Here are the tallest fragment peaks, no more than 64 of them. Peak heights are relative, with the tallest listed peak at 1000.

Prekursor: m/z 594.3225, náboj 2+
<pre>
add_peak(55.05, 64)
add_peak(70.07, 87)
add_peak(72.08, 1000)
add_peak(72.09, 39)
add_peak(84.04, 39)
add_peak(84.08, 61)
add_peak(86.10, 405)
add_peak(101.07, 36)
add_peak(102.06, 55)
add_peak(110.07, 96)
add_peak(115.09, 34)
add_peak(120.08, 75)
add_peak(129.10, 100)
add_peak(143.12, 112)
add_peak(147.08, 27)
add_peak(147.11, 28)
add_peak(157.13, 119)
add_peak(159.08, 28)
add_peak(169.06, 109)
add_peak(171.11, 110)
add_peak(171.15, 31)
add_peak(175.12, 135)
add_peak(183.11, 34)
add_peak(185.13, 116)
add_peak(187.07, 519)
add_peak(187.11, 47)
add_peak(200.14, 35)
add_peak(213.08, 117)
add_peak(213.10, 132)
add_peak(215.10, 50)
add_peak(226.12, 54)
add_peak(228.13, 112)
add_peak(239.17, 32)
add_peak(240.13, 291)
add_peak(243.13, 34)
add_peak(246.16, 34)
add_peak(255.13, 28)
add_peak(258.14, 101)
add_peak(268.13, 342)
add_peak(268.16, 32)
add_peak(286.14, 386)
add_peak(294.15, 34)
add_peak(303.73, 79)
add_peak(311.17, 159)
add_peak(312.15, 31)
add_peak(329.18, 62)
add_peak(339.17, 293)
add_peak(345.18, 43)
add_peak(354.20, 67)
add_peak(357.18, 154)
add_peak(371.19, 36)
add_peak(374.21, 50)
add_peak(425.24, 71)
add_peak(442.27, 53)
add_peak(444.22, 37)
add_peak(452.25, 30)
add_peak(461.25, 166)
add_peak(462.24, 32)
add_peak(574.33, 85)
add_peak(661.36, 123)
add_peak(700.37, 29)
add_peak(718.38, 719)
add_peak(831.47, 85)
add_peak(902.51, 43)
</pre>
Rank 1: EGVALGSISQAR (confidence 99%)
Elemental formula: C49H86N16O18 | Calculated mass: 1186.6306 Da | Share of listed intensity explained: 73% | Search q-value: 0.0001 | Protein: Small ribosomal subunit biogenesis GTPase RsgA (rsgA, A0A3F3H102) | Species: Fructobacillus tropaeoli | Order not shown by the fragments: E1-G2
Assigned peaks: Imm-V 72.08, Imm-E-H2O 84.04, Imm-L/I 86.10, Imm-Q 101.07, a1+ 102.06, int(VA-CO) 143.12, int(AL-CO) 157.13, a2+ 159.08, b2-H2O+ 169.06, int(VA) 171.11, y1+ 175.12, int(AL) 185.13, b2+ 187.07, int(GVA) 228.13, y2+ 246.16, a3+ 258.14, b3-H2O+ 268.13, b3+ 286.14, a4+ 329.18, b4-H2O+ 339.17, int(GSIS) 345.18, b4+ 357.18, y3+ 374.21, y4-NH3+ 444.22, b5-H2O+ 452.25, y4+ 461.25, y5+ 574.33, y6+ 661.36, y7-H2O+ 700.37, y7+ 718.38, y8+ 831.47, y9+ 902.51

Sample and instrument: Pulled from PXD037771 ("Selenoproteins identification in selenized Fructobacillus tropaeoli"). Sample origin: Fructobacillus tropaeoli. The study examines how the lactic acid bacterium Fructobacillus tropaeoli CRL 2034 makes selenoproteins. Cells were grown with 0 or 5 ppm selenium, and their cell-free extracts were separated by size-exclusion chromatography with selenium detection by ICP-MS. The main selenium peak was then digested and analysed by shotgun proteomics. Conditions of this sample: strain: CRL 2034; material: cell-free extract; medium: MRSf; time: 24 h growth; extract: size-exclusion chromatography selenium peak fraction, trypsin digest. Proteins were proteolysed with trypsin. Instrument: Q Exactive HF; fragmentation: HCD.